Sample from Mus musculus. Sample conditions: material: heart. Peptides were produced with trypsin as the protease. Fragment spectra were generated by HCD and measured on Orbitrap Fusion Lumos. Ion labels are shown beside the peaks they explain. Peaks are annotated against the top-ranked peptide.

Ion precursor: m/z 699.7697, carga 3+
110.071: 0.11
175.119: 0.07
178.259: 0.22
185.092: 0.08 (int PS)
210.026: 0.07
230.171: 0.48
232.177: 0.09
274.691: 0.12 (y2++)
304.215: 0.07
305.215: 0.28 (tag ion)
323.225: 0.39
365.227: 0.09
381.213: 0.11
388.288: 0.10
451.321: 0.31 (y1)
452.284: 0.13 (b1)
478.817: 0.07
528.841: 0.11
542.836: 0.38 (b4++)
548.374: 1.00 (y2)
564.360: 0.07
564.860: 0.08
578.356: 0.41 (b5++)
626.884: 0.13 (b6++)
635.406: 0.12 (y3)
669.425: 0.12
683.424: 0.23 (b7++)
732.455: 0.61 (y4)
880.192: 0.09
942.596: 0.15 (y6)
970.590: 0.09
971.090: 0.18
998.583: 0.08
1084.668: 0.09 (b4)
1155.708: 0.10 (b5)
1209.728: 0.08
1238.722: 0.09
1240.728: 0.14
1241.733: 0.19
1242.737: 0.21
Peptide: (tmtpro)-FK(tmtpro)AEAPLPSPK(tmtpro)
ID confidence: 99%
Modified residues: a TMTpro tag on the N-terminus, a TMTpro tag on K2 and a TMTpro tag on K11
Chemical formula: C80[13C]21H164N16[15N]6O24
Share of listed intensity explained: 55%
Protein: AHNAK nucleoprotein (Ahnak, E9Q616)
Residues: 4882-4892
Stretches of unproven order: K2-E4